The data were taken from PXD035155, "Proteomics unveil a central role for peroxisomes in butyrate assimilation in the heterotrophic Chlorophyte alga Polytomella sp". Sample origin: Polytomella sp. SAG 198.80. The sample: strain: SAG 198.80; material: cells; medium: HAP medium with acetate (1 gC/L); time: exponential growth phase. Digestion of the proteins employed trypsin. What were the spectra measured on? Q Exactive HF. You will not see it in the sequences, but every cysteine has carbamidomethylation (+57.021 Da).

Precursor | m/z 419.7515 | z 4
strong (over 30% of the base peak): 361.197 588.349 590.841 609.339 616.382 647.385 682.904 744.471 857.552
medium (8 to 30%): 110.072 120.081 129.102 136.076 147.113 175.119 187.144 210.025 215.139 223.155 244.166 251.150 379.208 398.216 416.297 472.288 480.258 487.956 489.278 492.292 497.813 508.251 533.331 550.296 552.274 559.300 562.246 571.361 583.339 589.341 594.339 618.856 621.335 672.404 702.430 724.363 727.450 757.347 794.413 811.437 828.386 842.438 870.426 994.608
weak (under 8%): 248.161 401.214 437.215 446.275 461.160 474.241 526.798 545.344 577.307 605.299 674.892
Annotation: 110.07: Imm-H, 129.10: y1-H2O, 147.11: y1, 187.14: a2, 215.14: b2, 223.16: int. HL-CO, 251.15: int. HL, 401.21: b8-H2O²⁺, 416.30: y3, 437.22: int. LDAH, 487.96: y13³⁺, 497.81: y8²⁺, 533.33: y9²⁺, 545.34: y4, 590.84: y10²⁺, 616.38: y5, 647.39: y11²⁺, 682.90: y12²⁺, 727.45: y6-NH3, 744.47: y6, 857.55: y7, 994.61: y8
Candidate: ITPALDAHLKAELRK
P(correct): 0.99
PTMs: none
Elemental formula: C75H130N22O21
Calculated monoisotopic mass: 1674.9781 Da
Precursor mass error: -0.7 ppm
Cleavages seen: 12 of 14
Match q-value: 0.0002
Protein: ATP synthase subunit alpha (PPAR00522_LOCUS16928, A0A7S0V9Y1)
Location: 542-556
Measured neutral mass: 1674.977 Da
Residues whose order the peaks leave open: I1-T2, L13-R14